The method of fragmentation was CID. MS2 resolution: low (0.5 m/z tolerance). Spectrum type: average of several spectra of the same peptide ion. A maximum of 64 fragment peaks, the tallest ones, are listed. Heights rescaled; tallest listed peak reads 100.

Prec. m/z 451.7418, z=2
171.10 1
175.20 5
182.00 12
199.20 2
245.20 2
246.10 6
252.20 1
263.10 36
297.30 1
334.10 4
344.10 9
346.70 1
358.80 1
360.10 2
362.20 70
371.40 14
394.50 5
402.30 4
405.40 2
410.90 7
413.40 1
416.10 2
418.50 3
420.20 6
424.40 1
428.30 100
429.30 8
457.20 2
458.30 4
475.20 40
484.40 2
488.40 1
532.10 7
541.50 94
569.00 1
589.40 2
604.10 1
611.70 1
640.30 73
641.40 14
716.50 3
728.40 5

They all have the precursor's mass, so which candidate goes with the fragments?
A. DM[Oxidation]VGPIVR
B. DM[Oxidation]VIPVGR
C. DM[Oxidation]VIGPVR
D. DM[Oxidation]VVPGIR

(C)

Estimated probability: 0.99
Fragment matches:
175.20  y1
246.10  b2-NH3
263.10  b2
334.10  a3
344.10  b3-H2O
362.20  b3
371.40  y3
394.50  y7^2+
428.30  y4
429.30  y4 13C
475.20  b4
532.10  b5
541.50  y5
640.30  y6
641.40  y6 13C
728.40  b7